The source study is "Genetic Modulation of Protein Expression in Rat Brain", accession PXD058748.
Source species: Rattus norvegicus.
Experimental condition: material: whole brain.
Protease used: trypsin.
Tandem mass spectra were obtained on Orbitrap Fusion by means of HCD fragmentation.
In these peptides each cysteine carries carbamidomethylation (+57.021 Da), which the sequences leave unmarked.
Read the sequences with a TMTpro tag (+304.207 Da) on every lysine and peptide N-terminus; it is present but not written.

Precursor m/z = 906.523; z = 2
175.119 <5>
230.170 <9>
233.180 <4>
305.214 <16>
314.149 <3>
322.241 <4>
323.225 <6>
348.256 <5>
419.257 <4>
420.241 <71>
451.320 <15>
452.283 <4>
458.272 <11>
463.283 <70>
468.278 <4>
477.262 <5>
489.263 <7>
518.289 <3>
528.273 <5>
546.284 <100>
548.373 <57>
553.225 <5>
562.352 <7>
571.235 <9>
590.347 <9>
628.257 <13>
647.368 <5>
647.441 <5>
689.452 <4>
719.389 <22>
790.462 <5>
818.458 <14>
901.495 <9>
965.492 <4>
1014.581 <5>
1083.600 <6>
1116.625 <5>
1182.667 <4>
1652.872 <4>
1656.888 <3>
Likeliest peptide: DGLEVM(ox)LSVPK, very high, 99%
PTMs: oxidation on M6 | Calculated mass: 1811.0360 Da | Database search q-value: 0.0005 | Measured neutral mass: 1811.031 Da
Ions assigned:
| m/z | ion |
|---|---|
| 305.214 | intact tag |
| 420.241 | b1 |
| 451.320 | y1 |
| 477.262 | b2 |
| 548.373 | y2 |
| 562.352 | a3 |
| 590.347 | b3 |
| 647.441 | y3 |
| 719.389 | b4 |
| 790.462 | a5 |
| 818.458 | b5 |
| 901.495 | b6-CH4SO |
| 965.492 | b6 |
| 1014.581 | b7-CH4SO |